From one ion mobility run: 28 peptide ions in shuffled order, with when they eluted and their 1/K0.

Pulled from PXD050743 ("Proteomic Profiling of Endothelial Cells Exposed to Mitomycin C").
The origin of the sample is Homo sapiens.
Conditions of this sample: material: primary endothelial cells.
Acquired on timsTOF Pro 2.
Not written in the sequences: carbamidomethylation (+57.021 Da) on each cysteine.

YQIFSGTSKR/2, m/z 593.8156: 14.6 min, 1/K0 0.920
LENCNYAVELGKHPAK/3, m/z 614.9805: 15.2 min, 1/K0 0.916
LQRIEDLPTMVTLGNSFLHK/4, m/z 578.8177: 52.9 min, 1/K0 0.888
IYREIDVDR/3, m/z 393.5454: 13.2 min, 1/K0 0.743
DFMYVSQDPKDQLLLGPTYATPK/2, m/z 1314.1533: 49.7 min, 1/K0 1.324
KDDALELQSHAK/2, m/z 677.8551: 9.4 min, 1/K0 0.981
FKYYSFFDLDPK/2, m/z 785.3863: 50.3 min, 1/K0 1.073
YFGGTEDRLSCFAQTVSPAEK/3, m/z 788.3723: 36.7 min, 1/K0 0.941
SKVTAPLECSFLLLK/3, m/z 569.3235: 50.4 min, 1/K0 0.771
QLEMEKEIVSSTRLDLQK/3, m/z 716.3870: 35.9 min, 1/K0 0.993
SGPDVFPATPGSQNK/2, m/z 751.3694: 22.4 min, 1/K0 0.995
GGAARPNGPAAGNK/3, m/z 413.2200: 5.6 min, 1/K0 0.730
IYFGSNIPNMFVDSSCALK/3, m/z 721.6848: 56.9 min, 1/K0 0.955
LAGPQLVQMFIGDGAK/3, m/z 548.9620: 58.4 min, 1/K0 0.810
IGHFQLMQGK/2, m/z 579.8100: 20.9 min, 1/K0 0.901
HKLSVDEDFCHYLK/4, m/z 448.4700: 26.2 min, 1/K0 0.770
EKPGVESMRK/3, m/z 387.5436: 6.3 min, 1/K0 0.731
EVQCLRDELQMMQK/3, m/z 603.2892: 30.7 min, 1/K0 0.847
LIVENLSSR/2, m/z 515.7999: 22.4 min, 1/K0 0.858
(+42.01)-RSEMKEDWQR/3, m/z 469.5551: 10.2 min, 1/K0 0.735
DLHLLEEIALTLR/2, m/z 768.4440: 62.0 min, 1/K0 1.072
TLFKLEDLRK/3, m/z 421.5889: 27.1 min, 1/K0 0.730
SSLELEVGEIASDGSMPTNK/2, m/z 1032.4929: 42.8 min, 1/K0 1.172
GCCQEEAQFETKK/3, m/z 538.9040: 8.6 min, 1/K0 0.816
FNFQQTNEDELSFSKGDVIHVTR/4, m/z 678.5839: 39.2 min, 1/K0 0.926
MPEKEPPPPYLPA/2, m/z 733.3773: 29.6 min, 1/K0 1.003
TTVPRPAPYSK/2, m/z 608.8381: 10.7 min, 1/K0 0.927
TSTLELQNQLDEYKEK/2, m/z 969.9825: 27.1 min, 1/K0 1.183